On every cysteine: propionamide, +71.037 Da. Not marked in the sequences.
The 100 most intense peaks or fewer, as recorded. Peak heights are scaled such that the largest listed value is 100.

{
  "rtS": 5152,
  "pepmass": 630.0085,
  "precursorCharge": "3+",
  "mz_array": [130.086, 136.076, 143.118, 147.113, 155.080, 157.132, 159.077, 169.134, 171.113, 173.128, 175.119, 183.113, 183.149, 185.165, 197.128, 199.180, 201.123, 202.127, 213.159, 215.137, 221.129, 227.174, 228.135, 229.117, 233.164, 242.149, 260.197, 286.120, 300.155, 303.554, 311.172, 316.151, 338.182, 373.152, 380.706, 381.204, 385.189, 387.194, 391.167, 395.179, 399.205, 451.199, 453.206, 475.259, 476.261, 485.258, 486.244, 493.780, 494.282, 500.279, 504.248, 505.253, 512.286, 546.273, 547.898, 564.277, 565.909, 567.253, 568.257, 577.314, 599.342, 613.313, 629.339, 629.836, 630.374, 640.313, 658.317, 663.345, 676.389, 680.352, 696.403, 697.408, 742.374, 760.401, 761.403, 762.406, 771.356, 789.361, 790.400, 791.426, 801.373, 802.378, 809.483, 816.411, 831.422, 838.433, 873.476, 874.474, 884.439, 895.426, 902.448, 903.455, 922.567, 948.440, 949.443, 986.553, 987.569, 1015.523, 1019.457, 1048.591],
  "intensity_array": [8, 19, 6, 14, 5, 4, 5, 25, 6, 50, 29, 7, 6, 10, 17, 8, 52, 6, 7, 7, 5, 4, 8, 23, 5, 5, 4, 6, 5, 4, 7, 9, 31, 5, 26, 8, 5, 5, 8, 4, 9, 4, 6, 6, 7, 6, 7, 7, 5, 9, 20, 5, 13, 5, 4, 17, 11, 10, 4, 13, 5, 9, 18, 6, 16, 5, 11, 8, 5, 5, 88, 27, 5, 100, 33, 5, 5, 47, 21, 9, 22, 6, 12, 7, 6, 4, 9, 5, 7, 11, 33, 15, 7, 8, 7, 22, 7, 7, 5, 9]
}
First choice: ITM(+15.99)AAPGMILLPVLM(+15.99)ER (confidence 98%)
Mods: oxidation on M3 and oxidation on M15; Monoisotopic mass: 1887.0032 Da; Mass error: +0.3 ppm; Matched intensity: 51%; Protein match: Sideroflexin-2 (SFXN2, Q5EA43); Residues: 233-249; Neutral mass: 1887.004 Da
Marked peaks:
760.401  y6
696.403  y6-CH4SO
789.361  b8
761.403  y6 M+1
902.448  b9
175.119  y1
697.408  y6-CH4SO M+1
380.706  y6^2
986.553  y8
504.248  b5
197.128  b2-H2O
564.277  y4
903.455  b9 M+1
512.286  internal PGMIL
809.483  y7-CH4SO
658.317  b7
399.205  internal PGMI
873.476  y7
500.279  y4-CH4SO
663.345  y5
381.204  y6^2 M+1
215.137  b2
493.780  y8^2
1015.523  b10
486.244  b5-H2O
922.567  y8-CH4SO
884.439  b9-H2O
286.120  internal PGM
387.194  y3-CH4SO
771.356  b8-H2O
640.313  b7-H2O
742.374  y6-H2O
762.406  y6 M+2
494.282  y8^2 M+1
505.253  b5 M+1
546.273  y4-H2O
874.474  y7 M+1
451.199  y3

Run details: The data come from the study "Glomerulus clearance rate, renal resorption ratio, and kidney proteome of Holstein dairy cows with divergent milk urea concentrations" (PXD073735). Organism of origin: Bos taurus. Sample details: strain: German Holstein; material: kidney cortex and medulla; medium: total mixed ration, 15% crude protein. The proteins were cleaved with trypsin. Analysis was carried out on Q Exactive HF.